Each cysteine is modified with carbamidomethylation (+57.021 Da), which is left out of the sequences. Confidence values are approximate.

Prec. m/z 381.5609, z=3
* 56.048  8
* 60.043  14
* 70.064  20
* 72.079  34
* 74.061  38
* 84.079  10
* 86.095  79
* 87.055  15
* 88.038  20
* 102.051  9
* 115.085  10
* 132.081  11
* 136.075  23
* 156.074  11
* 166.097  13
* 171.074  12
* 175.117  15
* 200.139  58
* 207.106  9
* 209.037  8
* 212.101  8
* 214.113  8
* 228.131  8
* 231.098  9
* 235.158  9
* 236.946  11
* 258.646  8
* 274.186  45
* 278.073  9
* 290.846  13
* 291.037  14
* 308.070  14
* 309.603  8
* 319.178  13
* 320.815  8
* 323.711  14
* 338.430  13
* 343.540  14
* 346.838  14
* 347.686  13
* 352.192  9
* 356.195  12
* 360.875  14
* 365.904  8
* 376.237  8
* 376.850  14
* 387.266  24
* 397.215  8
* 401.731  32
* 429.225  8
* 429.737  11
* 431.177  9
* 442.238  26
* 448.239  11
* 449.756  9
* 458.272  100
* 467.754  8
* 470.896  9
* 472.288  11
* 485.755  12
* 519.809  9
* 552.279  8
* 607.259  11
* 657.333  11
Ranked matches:
- RLDGTNVLVR - 98%
Mods: none; Molecular formula: C48H87N17O15; Calculated mass: 1141.6568 Da; Backbone bonds with an ion: 5 of 9; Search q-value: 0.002; Observed mass: 1141.661 Da; Residues whose order the peaks leave open: R1-G4, T5-N6
Ion assignments:
* 56.048  8 (?)
* 60.043  14 (?)
* 70.064  20 (?)
* 72.079  34 (imm. V)
* 74.061  38 (imm. T)
* 84.079  10 (?)
* 86.095  79 (imm. L/I)
* 87.055  15 (imm. N)
* 88.038  20 (imm. D)
* 102.051  9 (?)
* 115.085  10 (?)
* 132.081  11 (?)
* 136.075  23 (?)
* 156.074  11 (?)
* 166.097  13 (?)
* 171.074  12 (?)
* 175.117  15 (y1)
* 200.139  58 (?)
* 207.106  9 (?)
* 209.037  8 (?)
* 212.101  8 (?)
* 214.113  8 (?)
* 228.131  8 (?)
* 231.098  9 (?)
* 235.158  9 (y4-NH3^2)
* 236.946  11 (?)
* 258.646  8 (?)
* 274.186  45 (y2)
* 278.073  9 (?)
* 290.846  13 (?)
* 291.037  14 (?)
* 308.070  14 (?)
* 309.603  8 (?)
* 319.178  13 (?)
* 320.815  8 (?)
* 323.711  14 (?)
* 338.430  13 (?)
* 343.540  14 (?)
* 346.838  14 (?)
* 347.686  13 (?)
* 352.192  9 (?)
* 356.195  12 (?)
* 360.875  14 (?)
* 365.904  8 (?)
* 376.237  8 (?)
* 376.850  14 (?)
* 387.266  24 (y3)
* 397.215  8 (?)
* 401.731  32 (?)
* 429.225  8 (?)
* 429.737  11 (?)
* 431.177  9 (?)
* 442.238  26 (b4)
* 448.239  11 (?)
* 449.756  9 (?)
* 458.272  100 (?)
* 467.754  8 (?)
* 470.896  9 (?)
* 472.288  11 (?)
* 485.755  12 (?)
* 519.809  9 (?)
* 552.279  8 (?)
* 607.259  11 (?)
* 657.333  11 (b6)

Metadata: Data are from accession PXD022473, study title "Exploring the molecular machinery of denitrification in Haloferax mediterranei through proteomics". The specimen is from Haloferax mediterranei ATCC 33500. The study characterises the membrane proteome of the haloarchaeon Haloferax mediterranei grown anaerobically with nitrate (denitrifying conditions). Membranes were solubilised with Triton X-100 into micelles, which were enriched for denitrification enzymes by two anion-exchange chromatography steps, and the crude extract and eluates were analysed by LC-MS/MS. Enzymatic digestion was performed using trypsin. Fragmentation used: CID.